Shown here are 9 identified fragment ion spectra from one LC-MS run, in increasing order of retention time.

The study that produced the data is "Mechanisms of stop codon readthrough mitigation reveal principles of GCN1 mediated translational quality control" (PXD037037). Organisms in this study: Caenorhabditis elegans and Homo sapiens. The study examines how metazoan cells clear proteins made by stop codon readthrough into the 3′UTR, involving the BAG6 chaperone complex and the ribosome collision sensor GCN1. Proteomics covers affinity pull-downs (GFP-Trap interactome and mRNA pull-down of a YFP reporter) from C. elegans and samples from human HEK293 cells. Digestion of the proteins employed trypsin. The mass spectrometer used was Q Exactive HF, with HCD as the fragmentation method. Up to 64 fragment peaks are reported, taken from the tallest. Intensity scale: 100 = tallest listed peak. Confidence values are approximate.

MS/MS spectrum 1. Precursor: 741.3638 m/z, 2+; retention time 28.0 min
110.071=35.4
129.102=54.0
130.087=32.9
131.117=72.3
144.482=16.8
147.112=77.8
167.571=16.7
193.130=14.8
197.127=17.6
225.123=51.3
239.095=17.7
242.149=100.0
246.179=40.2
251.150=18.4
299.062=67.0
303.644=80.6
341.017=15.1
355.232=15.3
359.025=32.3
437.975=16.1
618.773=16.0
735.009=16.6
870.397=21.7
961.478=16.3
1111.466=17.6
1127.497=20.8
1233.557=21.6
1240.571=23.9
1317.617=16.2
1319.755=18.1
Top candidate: LQLQENHEDEVK
Confidence: 90%
Modifications: none | Matched intensity: 52% | Source protein: Centrosomal protein of 290 kDa (CEP290, O15078)
Matched peaks: 110.071 imm. H; 129.102 y1-H2O; 130.087 y1-NH3; 147.112 y1; 225.123 b2-NH3; 242.149 b2; 246.179 y2; 355.232 b3; 618.773 b10²⁺; 870.397 y7; 1127.497 y9; 1240.571 y10; 1317.617 b11-H2O

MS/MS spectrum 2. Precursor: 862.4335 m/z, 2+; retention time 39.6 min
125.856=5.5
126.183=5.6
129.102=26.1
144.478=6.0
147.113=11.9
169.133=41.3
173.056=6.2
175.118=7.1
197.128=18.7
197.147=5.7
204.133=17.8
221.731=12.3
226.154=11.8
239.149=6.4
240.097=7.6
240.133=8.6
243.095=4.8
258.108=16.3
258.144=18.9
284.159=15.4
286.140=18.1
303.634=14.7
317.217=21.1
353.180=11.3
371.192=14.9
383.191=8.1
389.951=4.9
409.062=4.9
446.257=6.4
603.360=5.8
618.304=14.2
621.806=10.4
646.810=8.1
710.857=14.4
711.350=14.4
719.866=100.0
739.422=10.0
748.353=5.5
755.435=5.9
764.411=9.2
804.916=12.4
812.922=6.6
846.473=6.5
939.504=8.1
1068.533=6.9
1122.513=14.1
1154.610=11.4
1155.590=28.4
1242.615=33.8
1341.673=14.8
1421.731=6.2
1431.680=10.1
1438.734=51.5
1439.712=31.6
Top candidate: DGIPVSSEAERHELGK
Confidence: 99%
Modifications: none | Matched intensity: 66% | Source protein: Endoplasmic reticulum-Golgi intermediate compartment protein 3 (ERGIC3, Q9Y282)
Matched peaks: 129.102 y1-H2O; 147.113 y1; 169.133 int PV-CO; 173.056 b2; 197.128 int PV; 204.133 y2; 258.144 a3; 284.159 int PVS; 286.140 b3; 317.217 y3; 371.192 int PVSS; 383.191 b4; 446.257 y4; 621.806 y11²⁺; 710.857 y13-H2O²⁺; 711.350 y13-NH3²⁺; 719.866 y13²⁺; 739.422 y6; 804.916 y15²⁺; 939.504 y8; 1068.533 y9; 1155.590 y10; 1242.615 y11; 1341.673 y12; 1438.734 y13

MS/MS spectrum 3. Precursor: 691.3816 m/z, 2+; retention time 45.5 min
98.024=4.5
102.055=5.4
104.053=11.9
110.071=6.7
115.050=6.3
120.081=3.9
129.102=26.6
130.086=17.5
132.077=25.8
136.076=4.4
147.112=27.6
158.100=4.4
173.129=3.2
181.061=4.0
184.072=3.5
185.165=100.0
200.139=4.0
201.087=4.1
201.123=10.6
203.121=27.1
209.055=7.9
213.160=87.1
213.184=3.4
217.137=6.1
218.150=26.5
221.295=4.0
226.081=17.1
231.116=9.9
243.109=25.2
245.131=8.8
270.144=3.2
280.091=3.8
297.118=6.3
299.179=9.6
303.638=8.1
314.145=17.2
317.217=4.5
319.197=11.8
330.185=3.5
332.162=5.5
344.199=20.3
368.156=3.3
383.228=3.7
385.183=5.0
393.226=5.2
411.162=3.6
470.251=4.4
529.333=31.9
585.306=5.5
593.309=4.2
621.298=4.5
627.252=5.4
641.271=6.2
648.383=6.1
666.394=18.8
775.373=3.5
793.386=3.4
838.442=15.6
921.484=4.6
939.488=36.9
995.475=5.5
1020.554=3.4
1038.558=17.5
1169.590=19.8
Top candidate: VIMVTGDHPITAK
Confidence: 90%
Modifications: none | Matched intensity: 72%
Matched peaks: 104.053 imm. M; 110.071 imm. H; 129.102 y1-H2O; 130.086 y1-NH3; 147.112 y1; 185.165 a2; 200.139 y2-H2O; 201.123 y2-NH3; 203.121 int MV-CO; 213.160 b2; 217.137 int IM-CO; 218.150 y2; 231.116 int MV; 245.131 int IM; 319.197 y3; 332.162 int MVT; 344.199 b3; 383.228 int PITA; 411.162 int TGDH; 470.251 y9²⁺; 529.333 y5; 585.306 y11²⁺; 648.383 y6-H2O; 666.394 y6; 838.442 y8; 921.484 y9-H2O; 939.488 y9; 1020.554 y10-H2O; 1038.558 y10; 1169.590 y11

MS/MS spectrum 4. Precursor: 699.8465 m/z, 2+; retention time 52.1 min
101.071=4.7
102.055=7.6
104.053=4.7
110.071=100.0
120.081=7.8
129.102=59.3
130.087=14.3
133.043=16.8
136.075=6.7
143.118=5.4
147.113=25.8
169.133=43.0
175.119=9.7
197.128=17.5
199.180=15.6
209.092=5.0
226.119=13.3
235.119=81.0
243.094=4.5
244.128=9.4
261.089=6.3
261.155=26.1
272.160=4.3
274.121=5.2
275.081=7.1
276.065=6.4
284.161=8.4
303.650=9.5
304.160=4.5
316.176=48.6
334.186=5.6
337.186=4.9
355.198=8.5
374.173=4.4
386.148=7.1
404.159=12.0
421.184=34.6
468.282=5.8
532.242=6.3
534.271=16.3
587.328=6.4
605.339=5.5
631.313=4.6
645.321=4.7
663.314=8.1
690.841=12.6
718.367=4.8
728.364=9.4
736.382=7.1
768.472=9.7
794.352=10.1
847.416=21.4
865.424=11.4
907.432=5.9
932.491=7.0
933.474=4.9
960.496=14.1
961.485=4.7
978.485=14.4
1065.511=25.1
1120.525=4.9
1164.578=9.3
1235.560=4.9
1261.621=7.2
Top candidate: HPVSALMEIC(cam)NK
Confidence: 99%
Modifications: carbamidomethylation on C10 | Matched intensity: 83% | Source protein: Protein SON (SON, P18583)
Matched peaks: 102.055 imm. E; 104.053 imm. M; 110.071 imm. H; 129.102 y1-H2O; 130.087 y1-NH3; 133.043 imm. C(cam); 147.113 y1; 169.133 int PV-CO; 197.128 int PV; 235.119 b2; 244.128 y2-NH3; 261.089 int ME; 261.155 y2; 272.160 int SAL; 274.121 int IC(cam); 275.081 int C(cam)N; 284.161 int PVS; 316.176 b3-H2O; 334.186 b3; 355.198 int PVSA; 374.173 int LME; 404.159 y3-NH3; 421.184 y3; 468.282 int PVSAL; 534.271 y4; 587.328 b6-H2O; 605.339 b6; 631.313 y11²⁺; 663.314 y5; 690.841 parent-H2O²⁺; 718.367 b7-H2O; 736.382 b7; 794.352 y6; 847.416 b8-H2O; 865.424 b8; 907.432 y7; 960.496 b9-H2O; 978.485 y8; 1065.511 y9; 1120.525 b10-H2O; 1164.578 y10; 1235.560 b11-NH3; 1261.621 y11

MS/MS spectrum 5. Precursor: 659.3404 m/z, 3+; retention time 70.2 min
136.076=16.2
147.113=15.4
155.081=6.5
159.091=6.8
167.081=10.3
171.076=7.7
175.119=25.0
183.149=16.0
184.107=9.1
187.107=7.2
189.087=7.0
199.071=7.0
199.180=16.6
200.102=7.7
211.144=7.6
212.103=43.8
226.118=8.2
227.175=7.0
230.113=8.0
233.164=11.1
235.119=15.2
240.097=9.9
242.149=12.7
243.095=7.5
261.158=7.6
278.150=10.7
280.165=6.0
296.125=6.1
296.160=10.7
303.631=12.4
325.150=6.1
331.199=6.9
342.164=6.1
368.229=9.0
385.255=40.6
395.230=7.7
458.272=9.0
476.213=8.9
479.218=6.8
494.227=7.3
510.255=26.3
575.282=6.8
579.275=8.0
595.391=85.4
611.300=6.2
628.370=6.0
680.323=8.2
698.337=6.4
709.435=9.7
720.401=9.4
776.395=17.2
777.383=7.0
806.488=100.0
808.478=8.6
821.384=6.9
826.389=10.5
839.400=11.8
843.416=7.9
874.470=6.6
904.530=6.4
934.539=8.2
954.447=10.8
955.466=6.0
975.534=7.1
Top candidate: ESPPTVDSTQQPNPLPLR
Confidence: 90%
Modifications: none | Matched intensity: 44% | Source protein: Pericentriolar material 1 protein (PCM1, Q15154)
Matched peaks: 175.119 y1; 189.087 a2; 199.071 b2-H2O; 278.150 int PPT-H2O; 296.125 b3-H2O; 296.160 int PPT; 368.229 y3-NH3; 385.255 y3; 395.230 y7-NH3²⁺; 494.227 b5-H2O; 510.255 int PPTVD; 595.391 y5; 611.300 b6; 709.435 y6; 806.488 y7; 934.539 y8

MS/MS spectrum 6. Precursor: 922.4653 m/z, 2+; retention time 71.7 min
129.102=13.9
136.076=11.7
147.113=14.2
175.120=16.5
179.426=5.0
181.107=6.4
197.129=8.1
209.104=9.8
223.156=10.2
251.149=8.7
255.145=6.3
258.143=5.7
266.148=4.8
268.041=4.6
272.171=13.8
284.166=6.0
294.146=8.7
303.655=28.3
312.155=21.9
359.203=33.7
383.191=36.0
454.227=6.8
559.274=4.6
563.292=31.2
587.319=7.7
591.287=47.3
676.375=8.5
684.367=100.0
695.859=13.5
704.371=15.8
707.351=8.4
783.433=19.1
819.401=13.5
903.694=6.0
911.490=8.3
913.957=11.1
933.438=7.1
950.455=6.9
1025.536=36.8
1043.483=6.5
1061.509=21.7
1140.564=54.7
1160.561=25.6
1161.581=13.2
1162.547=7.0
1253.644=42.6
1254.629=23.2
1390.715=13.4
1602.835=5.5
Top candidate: (pyro)-QSIAAHLDNQVPVESPR
Confidence: 99%
Modifications: cyclisation to pyroglutamate on the N-terminus | Matched intensity: 80% | Source protein: Small ribosomal subunit protein mS29 (DAP3, P51398)
Matched peaks: 175.120 y1; 181.107 int AH-CO; 197.129 int VP; 209.104 int AH; 223.156 int HL-CO; 251.149 int HL; 255.145 y2-NH3; 272.171 y2; 294.146 b3-H2O; 312.155 b3; 359.203 y3; 383.191 b4; 454.227 b5; 563.292 a6; 587.319 y5; 591.287 b6; 676.375 a7; 684.367 y6; 695.859 y12²⁺; 704.371 b7; 783.433 y7; 819.401 b8; 911.490 y8; 913.957 parent-NH3²⁺; 933.438 b9; 1025.536 y9; 1043.483 b10-H2O; 1061.509 b10; 1140.564 y10; 1160.561 b11; 1253.644 y11; 1390.715 y12

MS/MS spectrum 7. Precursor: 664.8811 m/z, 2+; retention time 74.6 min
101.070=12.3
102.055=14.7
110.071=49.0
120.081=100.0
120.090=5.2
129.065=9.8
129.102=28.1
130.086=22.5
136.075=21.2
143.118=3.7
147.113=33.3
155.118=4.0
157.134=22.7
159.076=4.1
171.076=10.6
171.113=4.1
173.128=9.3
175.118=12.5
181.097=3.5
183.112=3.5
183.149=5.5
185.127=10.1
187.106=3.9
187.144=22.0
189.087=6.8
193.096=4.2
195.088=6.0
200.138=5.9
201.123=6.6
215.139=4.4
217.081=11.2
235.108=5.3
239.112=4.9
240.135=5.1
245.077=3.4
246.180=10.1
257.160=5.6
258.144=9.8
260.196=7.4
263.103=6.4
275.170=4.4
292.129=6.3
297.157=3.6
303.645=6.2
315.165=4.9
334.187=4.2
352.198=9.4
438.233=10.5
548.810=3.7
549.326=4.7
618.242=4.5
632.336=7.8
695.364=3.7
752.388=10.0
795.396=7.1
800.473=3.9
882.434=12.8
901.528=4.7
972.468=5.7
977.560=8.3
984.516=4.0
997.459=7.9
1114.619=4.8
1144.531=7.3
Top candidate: TIHTDVLFGVVK
Confidence: 90%
Modifications: none | Matched intensity: 49% | Source protein: ATP-dependent RNA helicase DHX33 (DHX33, Q9H6R0)
Matched peaks: 110.071 imm. H; 120.081 imm. F; 129.102 y1-H2O; 130.086 y1-NH3; 147.113 y1; 187.144 a2; 189.087 int TD-CO; 215.139 b2; 217.081 int TD; 239.112 int HT; 246.180 y2; 334.187 b3-H2O; 352.198 b3; 548.810 y10-H2O²⁺; 977.560 y9; 984.516 b9; 1114.619 y10

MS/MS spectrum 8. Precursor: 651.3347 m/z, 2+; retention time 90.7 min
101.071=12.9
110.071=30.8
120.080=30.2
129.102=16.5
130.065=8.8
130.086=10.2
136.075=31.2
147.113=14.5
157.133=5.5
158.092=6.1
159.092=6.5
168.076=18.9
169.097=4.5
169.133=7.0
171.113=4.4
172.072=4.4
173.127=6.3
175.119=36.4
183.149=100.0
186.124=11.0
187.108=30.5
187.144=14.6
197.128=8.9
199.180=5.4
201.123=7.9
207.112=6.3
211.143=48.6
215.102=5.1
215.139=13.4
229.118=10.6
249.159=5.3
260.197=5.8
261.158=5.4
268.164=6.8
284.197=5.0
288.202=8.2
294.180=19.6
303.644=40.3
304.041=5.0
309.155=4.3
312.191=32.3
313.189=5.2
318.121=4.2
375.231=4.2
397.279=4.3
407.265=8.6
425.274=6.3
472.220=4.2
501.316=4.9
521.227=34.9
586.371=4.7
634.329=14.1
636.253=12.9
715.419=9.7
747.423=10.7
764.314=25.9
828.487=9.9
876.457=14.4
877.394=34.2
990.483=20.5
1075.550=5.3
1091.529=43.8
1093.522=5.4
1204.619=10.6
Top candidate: PLTLLQDWC(cam)R
Confidence: 99%
Modifications: carbamidomethylation on C9 | Matched intensity: 54% | Source protein: Paraneoplastic antigen Ma3 (PNMA3, Q9UL41)
Matched peaks: 101.071 imm. Q; 158.092 y1-NH3; 159.092 imm. W; 175.119 y1; 183.149 a2; 187.144 int LT-CO; 197.128 int LT-H2O; 211.143 b2; 215.139 int LT; 284.197 a3; 294.180 b3-H2O; 312.191 b3; 318.121 y2-NH3; 397.279 a4; 407.265 b4-H2O; 425.274 b4; 521.227 y3; 636.253 y4; 764.314 y5; 877.394 y6; 990.483 y7; 1091.529 y8; 1204.619 y9

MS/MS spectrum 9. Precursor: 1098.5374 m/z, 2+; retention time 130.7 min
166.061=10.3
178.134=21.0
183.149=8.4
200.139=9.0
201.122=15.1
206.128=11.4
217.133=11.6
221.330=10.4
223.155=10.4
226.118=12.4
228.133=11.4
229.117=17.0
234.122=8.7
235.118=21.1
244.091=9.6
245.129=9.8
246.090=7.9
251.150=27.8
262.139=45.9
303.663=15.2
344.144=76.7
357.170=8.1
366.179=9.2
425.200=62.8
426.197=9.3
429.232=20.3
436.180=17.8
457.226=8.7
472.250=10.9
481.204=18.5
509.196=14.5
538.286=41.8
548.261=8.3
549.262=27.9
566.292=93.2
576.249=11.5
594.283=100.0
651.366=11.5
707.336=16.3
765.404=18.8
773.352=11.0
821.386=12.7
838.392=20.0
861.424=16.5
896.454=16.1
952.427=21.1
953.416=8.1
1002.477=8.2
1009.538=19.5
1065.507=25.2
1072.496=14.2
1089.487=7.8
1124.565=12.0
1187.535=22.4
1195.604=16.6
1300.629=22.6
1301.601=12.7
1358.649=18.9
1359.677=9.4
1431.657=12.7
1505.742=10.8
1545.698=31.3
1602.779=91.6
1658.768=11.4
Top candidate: LDDIHPFYADLMNILYDK
Confidence: 99%
Modifications: none | Matched intensity: 75% | Source protein: GTP-binding protein 4 (GTPBP4, Q9BZE4)
Matched peaks: 200.139 int NI-CO; 201.122 a2; 217.133 int PF-CO; 223.155 int IH-CO; 228.133 int NI; 229.117 b2; 235.118 int HP; 245.129 int PF; 246.090 int MN; 251.150 int IH; 262.139 y2; 344.144 b3; 366.179 int DIH; 425.200 y3; 429.232 a4; 457.226 b4; 481.204 int DDIH; 538.286 y4; 566.292 a5; 594.283 b5; 651.366 y5; 707.336 b12-H2O²⁺; 765.404 y6; 773.352 b13²⁺; 821.386 b14-NH3²⁺; 861.424 y14-H2O²⁺; 896.454 y7; 1009.538 y8; 1072.496 b9; 1124.565 y9; 1187.535 b10; 1195.604 y10; 1300.629 b11; 1358.649 y11; 1431.657 b12; 1505.742 y12; 1545.698 b13; 1602.779 y13; 1658.768 b14